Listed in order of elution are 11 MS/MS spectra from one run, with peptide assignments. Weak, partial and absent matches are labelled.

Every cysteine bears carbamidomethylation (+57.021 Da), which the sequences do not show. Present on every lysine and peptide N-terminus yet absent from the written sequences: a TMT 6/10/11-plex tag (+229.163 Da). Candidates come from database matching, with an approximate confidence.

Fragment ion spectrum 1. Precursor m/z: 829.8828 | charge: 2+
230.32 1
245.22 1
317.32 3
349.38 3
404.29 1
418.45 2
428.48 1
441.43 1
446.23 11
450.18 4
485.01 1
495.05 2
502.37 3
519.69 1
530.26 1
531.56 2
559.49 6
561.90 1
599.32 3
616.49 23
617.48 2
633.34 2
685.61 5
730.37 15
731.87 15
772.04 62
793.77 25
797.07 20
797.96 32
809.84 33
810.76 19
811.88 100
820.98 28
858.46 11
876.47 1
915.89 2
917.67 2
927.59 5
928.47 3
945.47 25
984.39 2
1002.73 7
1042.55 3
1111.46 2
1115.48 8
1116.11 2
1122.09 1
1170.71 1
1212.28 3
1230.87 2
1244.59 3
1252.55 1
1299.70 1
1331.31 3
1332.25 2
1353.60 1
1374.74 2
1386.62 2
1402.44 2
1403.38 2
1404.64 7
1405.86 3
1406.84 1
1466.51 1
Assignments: y_4 450.18, b_1 +S 317.32, b_2 +E 446.23, b_3 +L 559.49, b_4 +G 616.49, b_5 +N 730.37, b_6 +Q 858.46, b_8 +SP 1042.55, y_11-H3PO4 1115.48, y_12-H3PO4 1244.59, b_7-H2O 927.59, b_9-H3PO4 1111.46, b_11-H3PO4 1299.70, b_12-H3PO4 1386.62, b_7 or y_9-H3PO4 945.47, parent-H2O^2 820.98, b_4 13C 617.48
Peptide: SELGNQSPS(+79.97)TSSR
Est. probability: 0.80
Other contenders: SELGNQSPSTS(+79.97)SR, probability 0.10
The doubt is over which residue is modified.

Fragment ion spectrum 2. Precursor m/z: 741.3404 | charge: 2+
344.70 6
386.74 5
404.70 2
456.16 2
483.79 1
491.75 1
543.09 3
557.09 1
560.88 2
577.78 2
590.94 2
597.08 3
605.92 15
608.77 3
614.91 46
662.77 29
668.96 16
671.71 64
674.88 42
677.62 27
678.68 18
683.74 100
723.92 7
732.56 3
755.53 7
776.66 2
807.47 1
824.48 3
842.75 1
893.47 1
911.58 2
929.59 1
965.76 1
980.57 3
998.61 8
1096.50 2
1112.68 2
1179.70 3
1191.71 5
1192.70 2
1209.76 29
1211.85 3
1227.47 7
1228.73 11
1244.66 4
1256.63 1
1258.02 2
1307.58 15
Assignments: y_6 755.53, b_8^2 597.08, b_9 +D 1307.58, y_7-H3PO4 824.48, y_8-H3PO4 911.58, y_9-H3PO4 998.61, b_5-H3PO4 776.66, b_9-H3PO4 1209.76, parent-H2O^2 732.56
Peptide: RSSS(+79.97)FGNFDR
Est. probability: 0.35
Other contenders: RS(+79.97)SSFGNFDR, probability 0.30; RSS(+79.97)SFGNFDR, probability 0.20
The doubt is over which residue is modified.

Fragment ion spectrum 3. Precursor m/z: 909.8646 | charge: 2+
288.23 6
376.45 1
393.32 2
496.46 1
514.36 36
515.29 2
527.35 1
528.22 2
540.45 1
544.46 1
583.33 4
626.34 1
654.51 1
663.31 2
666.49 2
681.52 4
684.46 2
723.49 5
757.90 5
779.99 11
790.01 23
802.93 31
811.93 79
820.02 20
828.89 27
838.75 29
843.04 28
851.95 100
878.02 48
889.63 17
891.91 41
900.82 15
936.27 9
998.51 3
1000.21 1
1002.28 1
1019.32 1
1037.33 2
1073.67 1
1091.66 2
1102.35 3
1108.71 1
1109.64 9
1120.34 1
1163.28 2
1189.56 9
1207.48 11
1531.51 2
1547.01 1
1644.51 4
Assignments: y_2 +LR 288.23, y_4 +PE 514.36, y_5 +S(+79.97) 681.52, y_8 +DTT 998.51, b_5 936.27, b_6 +T 1037.33, b_10 1531.51, b_11 +L 1644.51, y_5-H3PO4 583.33, y_6-H3PO4 684.46, b_4-H3PO4 723.49, b_8-H3PO4 1207.48, parent-H2O^2 900.82, y_4 13C 515.29
Peptide: YM(+15.99)NS(+79.97)DTTS(+79.97)PELR
Est. probability: 0.98

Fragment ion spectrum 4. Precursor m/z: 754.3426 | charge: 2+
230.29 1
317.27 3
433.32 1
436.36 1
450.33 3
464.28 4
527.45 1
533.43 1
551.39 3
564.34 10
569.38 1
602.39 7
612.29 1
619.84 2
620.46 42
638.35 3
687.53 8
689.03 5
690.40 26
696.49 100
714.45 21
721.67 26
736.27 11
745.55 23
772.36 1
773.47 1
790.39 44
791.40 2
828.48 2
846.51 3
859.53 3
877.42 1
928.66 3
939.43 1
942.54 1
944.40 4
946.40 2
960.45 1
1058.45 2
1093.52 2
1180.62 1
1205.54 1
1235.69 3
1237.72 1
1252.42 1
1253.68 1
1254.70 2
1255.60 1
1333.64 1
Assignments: y_3 +FQR 450.33, y_4 +N 564.34, y_6 +PE 790.39, b_1 +S 317.27, b_2 +F 464.28, b_3 +S 551.39, b_6 +S(+79.97)PE 944.40, b_7 +N 1058.45, b_8 +F 1205.54, b_9 +Q 1333.64, y_7-H3PO4 859.53, y_8-H3PO4 946.40, y_9-H3PO4 1093.52, b_4-H3PO4 620.46, b_6-H3PO4 846.51, b_7-H3PO4 960.45, b_9-H3PO4 1235.69, a_4 690.40, parent-H2O^2 745.55, y_6 13C 791.40
Peptide: SFSS(+79.97)PENFQR
Est. probability: 0.95

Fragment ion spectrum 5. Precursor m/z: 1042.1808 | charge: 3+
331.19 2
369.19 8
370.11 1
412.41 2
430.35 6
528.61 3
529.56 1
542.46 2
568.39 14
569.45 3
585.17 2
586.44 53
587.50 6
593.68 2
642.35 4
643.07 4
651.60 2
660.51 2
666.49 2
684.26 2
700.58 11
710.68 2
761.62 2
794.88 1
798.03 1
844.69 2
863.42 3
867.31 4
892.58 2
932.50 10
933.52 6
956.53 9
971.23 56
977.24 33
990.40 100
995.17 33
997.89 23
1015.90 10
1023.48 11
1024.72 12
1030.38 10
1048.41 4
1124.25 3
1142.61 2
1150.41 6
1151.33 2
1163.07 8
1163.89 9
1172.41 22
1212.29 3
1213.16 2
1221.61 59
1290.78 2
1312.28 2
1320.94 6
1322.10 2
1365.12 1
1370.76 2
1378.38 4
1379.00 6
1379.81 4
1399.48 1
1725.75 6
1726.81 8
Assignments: y_3 +PPR 369.19, y_10^2 528.61, y_11 +S 1142.61, y_18 1725.75, y_18^2 863.42, y_20^2 +PR 990.40, y_24^2 1221.61, b_1 +T 331.19, b_2 +V 430.35, b_10^2 700.58, b_25^2 1379.00, y_21-H3PO4^2 1024.72, y_24-H2O^2 1212.29, b_4-H3PO4 586.44, b_8-H3PO4 1048.41, b_26-H3PO4^2 1378.38, y_27^3 or y_19-H2O^2 932.50, y_23-H2O^2 or y_23-NH3^2 1163.89, y_24-H3PO4^2 or y_23^2 1172.41, y_3 13C 370.11, b_4-H3PO4 13C 587.50, y_18 13C 1726.81
Peptide: TVSS(+79.97)PPTS(+79.97)PRPGSAATVSASTSNIIPPR
Est. probability: 0.70
Other contenders: TVS(+79.97)SPPTS(+79.97)PRPGSAATVSASTSNIIPPR, probability 0.15
The doubt is over which residue is modified.

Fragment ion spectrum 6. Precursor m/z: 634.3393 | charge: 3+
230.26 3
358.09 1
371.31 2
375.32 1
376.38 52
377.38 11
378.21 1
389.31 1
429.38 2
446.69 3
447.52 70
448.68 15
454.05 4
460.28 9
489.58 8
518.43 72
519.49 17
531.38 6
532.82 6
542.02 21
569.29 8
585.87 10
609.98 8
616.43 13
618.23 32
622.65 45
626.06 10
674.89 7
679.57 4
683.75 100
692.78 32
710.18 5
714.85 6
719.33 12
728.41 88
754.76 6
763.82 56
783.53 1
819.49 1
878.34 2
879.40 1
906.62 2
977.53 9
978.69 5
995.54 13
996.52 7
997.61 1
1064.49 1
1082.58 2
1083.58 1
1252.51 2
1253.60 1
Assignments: y_1 +K 376.38, y_2 +A 447.52, y_3 +A 518.43, y_7 906.62, y_7^2 454.05, b_7 995.54, b_8 +S 1082.58, b_8^2 542.02, b_11^2 +STL 692.78, b_13^2 +AA 763.82, y_2-H2O 429.38, b_7-H2O 977.53, b_7-H2O^2 489.58, b_8-H2O^2 532.82, b_10-H2O 1252.51, b_11-H2O^2 683.75, b_13-H3PO4^2 714.85, b_12-H2O^2 or b_12-NH3^2 719.33, y_1 13C 377.38, y_2 13C 448.68, y_3 13C 519.49, b_7-H2O 13C 978.69, b_7 13C 996.52, b_8 13C 1083.58, b_10-H2O 13C 1253.60
Peptide: LDSS(+79.97)PSVSSTLAAK
Est. probability: 0.70
Other contenders: LDS(+79.97)SPSVSSTLAAK, probability 0.20
The doubt is over which residue is modified.

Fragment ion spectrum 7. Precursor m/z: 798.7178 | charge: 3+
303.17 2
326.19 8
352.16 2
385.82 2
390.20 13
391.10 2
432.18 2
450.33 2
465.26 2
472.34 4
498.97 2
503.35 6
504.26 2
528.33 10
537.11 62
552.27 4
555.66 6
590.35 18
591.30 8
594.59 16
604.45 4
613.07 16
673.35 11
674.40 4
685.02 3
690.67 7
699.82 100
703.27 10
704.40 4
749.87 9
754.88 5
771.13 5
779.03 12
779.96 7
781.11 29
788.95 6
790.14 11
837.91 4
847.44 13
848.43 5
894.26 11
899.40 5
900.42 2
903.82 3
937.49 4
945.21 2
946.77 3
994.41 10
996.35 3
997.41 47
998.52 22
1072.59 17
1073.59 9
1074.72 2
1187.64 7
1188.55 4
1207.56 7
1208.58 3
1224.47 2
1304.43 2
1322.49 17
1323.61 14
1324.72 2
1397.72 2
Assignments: y_2 +QR 303.17, y_3 +S 390.20, y_4 +L 503.35, y_5 +S 590.35, y_6 +L 703.27, y_8 +GS 847.44, y_10 +PQ 1072.59, y_10^2 537.11, y_11 +D 1187.64, y_11^2 594.59, y_13 +PL 1397.72, y_13^2 699.82, b_2 +SD 432.18, b_7 997.41, b_9 +PL 1207.56, b_10 +D 1322.49, y_14-H2O^2 754.88, b_5-H3PO4 673.35, b_7-H3PO4 899.40, b_10-H3PO4^2 613.07, b_16-H2O^2 937.49, b_17-H2O^2 or b_17-NH3^2 994.41, y_3 13C 391.10, y_4 13C 504.26, y_5 13C 591.30, b_5-H3PO4 13C 674.40, y_6 13C 704.40, y_8 13C 848.43, b_7-H3PO4 13C 900.42, b_7 13C 998.52, y_10 13C 1073.59, y_11 13C 1188.55, b_9 13C 1208.58, b_10 13C 1323.61
Peptide: SDTGT(+79.97)PEPLDPQGSLSLSQR
Est. probability: 0.80
Other contenders: SDT(+79.97)GTPEPLDPQGSLSLSQR, probability 0.10; S(+79.97)DTGTPEPLDPQGSLSLSQR, probability 0.05
The doubt is over which residue is modified.

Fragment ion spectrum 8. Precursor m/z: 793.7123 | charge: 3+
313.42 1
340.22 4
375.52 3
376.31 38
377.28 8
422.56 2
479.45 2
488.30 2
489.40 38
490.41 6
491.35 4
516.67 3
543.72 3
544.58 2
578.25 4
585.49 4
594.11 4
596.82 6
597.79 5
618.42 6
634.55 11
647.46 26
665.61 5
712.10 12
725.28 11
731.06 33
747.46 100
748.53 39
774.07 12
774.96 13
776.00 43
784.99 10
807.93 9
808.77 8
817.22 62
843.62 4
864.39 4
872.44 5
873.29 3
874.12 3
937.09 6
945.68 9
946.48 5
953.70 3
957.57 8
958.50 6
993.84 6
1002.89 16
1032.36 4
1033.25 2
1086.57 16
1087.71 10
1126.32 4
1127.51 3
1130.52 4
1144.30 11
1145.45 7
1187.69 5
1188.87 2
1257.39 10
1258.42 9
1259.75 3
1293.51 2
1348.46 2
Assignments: y_1 +K 376.31, y_2 +L 489.40, y_3 +E 618.42, y_5 +SS(+79.97) 872.44, y_7^2 +CC 596.82, y_8 +T 1293.51, y_8^2 647.46, y_9^2 +E 712.10, y_11^2 +PL 817.22, b_4 634.55, b_5 +I 747.46, b_7 +PL 957.57, b_8 +E 1086.57, b_9 +T 1187.69, b_14^2 945.68, b_15^2 +L 1002.89, y_11-H2O^2 807.93, y_12-H2O^2 864.39, b_9-H2O^2 585.49, b_14-H2O^2 937.09, b_15-H3PO4^2 953.70, y_1 13C 377.28, y_2 13C 490.41, b_5 13C 748.53, y_5 13C 873.29, b_7 13C 958.50, b_8 13C 1087.71, b_9 13C 1188.87
Peptide: SSTEIPLETCCSS(+79.97)ELK
Est. probability: 0.60
Other contenders: SSTEIPLETCCS(+79.97)SELK, probability 0.35
The doubt is over which residue is modified.

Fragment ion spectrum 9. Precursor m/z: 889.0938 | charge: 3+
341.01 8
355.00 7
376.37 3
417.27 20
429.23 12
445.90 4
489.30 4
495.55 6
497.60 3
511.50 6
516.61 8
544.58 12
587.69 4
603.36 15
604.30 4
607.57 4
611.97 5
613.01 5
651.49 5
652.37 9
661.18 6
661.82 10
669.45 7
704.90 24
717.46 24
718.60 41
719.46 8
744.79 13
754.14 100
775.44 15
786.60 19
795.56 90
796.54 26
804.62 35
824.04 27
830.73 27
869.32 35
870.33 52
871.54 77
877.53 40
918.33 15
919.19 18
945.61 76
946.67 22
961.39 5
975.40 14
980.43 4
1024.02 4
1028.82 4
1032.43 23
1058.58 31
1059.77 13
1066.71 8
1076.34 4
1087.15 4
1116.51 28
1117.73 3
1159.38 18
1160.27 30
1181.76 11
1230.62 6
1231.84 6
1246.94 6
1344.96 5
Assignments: y_3 +LER 417.27, y_5 +SV 603.36, y_6 +N 717.46, y_8 +DL 945.61, y_9 +I 1058.58, y_11 +AT 1230.62, b_4 775.44, b_5^2 +D 445.90, b_6^2 +S 489.30, b_10^2 718.60, b_11^2 +A 754.14, b_12^2 +T 804.62, b_14^2 +ID 918.33, b_15^2 +L 975.40, b_16^2 +N 1032.43, b_19^2 +SVL 1181.76, b_10-H3PO4^2 669.45, b_11-H3PO4^2 704.90, b_11-H2O^2 744.79, b_12-H2O^2 795.56, b_14-H3PO4^2 869.32, b_17-H2O^2 1066.71, b_18-H3PO4^2 1076.34, y_5 13C 604.30, y_8 13C 946.67, y_9 13C 1059.77
Peptide: HQS(+79.97)LDSQSENATIDLNSVLER
Est. probability: 0.65
Other contenders: HQSLDS(+79.97)QSENATIDLNSVLER, probability 0.25; HQSLDSQS(+79.97)ENATIDLNSVLER, probability 0.10
The doubt is over which residue is modified.

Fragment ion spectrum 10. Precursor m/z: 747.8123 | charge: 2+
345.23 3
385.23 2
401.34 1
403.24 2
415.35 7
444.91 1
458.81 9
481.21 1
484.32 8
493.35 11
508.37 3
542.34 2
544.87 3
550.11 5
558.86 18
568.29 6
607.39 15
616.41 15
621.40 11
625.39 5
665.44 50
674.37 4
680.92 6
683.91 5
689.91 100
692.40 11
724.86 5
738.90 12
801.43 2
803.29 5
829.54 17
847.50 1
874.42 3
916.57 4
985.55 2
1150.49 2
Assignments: y_6 803.29, y_7 +A 874.42, y_9 +YL 1150.49, b_1 +D 345.23, b_2 +Y 508.37, b_3 +L 621.40, b_4 +A 692.40, b_5 +H 829.54, b_5^2 415.35, b_6 +S 916.57, b_6^2 458.81, b_7^2 +S(+79.97) 542.34, b_9^2 +MD 665.44, y_4-H3PO4 481.21, y_5-H3PO4 568.29, b_4-H2O 674.37, b_7-H3PO4 985.55, b_7-H3PO4^2 493.35, b_8-H3PO4^2 558.86, b_9-H3PO4^2 616.41, a_5 801.43, parent-H2O^2 738.90
Peptide: DYLAHSS(+79.97)MDF
Est. probability: 0.95

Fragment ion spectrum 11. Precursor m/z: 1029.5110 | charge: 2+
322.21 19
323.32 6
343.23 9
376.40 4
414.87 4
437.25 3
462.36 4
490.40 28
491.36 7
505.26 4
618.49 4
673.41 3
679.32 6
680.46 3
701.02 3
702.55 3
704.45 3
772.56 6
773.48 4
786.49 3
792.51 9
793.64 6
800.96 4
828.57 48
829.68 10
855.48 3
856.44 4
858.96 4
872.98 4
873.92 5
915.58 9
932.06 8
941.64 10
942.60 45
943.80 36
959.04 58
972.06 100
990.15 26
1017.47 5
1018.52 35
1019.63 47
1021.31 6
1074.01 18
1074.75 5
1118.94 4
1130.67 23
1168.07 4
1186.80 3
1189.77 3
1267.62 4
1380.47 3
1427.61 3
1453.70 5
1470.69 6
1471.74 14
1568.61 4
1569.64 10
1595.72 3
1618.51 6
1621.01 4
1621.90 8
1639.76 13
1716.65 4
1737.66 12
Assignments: y_2 +FR 322.21, y_3 +D 437.25, y_5 +LE 679.32, y_6 +L 792.51, y_8 +PE 1018.52, y_12 1471.74, b_1 +L 343.23, b_2 +F 490.40, b_5 +PNA 772.56, b_12 1621.90, y_12-H2O 1453.70, y_13-H3PO4 1470.69, b_6-H2O 855.48, b_6-NH3 856.44, b_7-H3PO4 942.60, a_2 462.36, a_4 673.41, b_2 13C 491.36
Peptide: LFPNATS(+79.97)PELLEDFR
Est. probability: 0.98

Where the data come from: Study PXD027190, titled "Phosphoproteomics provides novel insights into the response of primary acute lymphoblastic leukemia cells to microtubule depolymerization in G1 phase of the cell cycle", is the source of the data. Taxon: Homo sapiens. The digestion used trypsin. Analysis was carried out on Orbitrap Fusion Lumos. Fragment m/z values are accurate only to about 0.5.